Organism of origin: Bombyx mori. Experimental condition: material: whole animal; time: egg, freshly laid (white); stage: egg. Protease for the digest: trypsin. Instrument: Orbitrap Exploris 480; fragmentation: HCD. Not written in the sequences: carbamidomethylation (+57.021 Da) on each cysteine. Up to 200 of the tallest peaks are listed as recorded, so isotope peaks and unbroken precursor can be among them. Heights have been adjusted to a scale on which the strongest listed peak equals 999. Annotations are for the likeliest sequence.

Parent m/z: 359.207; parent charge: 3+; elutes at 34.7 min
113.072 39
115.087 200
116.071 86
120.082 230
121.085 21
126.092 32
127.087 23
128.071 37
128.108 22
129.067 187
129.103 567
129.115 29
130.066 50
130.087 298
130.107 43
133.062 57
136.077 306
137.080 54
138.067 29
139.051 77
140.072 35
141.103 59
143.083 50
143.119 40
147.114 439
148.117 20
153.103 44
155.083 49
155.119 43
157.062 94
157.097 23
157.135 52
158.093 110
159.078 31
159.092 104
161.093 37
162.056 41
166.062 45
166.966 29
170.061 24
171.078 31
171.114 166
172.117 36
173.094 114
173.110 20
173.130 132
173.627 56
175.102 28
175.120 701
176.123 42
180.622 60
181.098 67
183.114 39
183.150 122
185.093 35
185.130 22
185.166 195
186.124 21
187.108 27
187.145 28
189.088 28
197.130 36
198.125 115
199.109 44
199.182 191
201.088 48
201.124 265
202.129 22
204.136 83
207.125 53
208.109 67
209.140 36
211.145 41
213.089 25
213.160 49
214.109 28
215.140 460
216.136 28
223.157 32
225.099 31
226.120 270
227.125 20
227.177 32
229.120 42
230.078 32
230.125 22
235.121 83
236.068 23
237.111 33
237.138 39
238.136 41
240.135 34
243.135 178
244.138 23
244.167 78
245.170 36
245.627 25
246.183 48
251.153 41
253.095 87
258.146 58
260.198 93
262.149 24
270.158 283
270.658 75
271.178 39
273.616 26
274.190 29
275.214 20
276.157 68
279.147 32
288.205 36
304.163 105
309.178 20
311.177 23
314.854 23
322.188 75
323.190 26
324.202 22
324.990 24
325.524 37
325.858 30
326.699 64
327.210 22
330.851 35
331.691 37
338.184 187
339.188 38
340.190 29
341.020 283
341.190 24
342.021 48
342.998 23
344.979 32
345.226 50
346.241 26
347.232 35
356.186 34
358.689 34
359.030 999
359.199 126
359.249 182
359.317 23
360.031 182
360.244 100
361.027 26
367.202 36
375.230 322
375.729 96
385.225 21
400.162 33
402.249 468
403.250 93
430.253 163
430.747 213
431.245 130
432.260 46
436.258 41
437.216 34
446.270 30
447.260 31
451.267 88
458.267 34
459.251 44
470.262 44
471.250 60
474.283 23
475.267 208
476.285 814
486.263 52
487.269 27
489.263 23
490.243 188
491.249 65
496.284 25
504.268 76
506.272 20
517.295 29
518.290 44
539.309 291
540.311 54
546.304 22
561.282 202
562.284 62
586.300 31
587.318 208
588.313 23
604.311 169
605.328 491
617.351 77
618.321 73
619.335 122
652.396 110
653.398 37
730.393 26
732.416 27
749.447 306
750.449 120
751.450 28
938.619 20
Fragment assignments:
y1: 175.12
y2: 274.19
y3: 345.23
y4: 402.25
y5: 539.31
y5 2+: 270.16
y6: 652.40
y6 2+: 326.70
y7: 749.45
y7 2+: 375.23
y9 3+: 325.52
b2: 199.11
y1-NH3: 158.09
y4-NH3: 385.23
y7-NH3: 732.42
y8-NH3 2+: 430.75
b2-H2O: 181.10
a2: 171.11
int(PQPL): 436.26
immonium R: 129.12
a2 13C: 172.12
y1 13C: 176.12
y5 2+ 13C: 270.66
y9 3+ 13C: 325.86
y7 2+ 13C: 375.73
y4 13C: 403.25
y8-NH3 2+ 13C: 431.25
y5 13C: 540.31
y6 13C: 653.40
y7 13C: 750.45
y7 13C2: 751.45
Peptide call: TPQPLHGAVR (prob. 0.99)
Mods: none; Chemical formula: C47H78N16O13; Calculated mass: 1074.5934 Da; Cleavages seen: 9 of 9; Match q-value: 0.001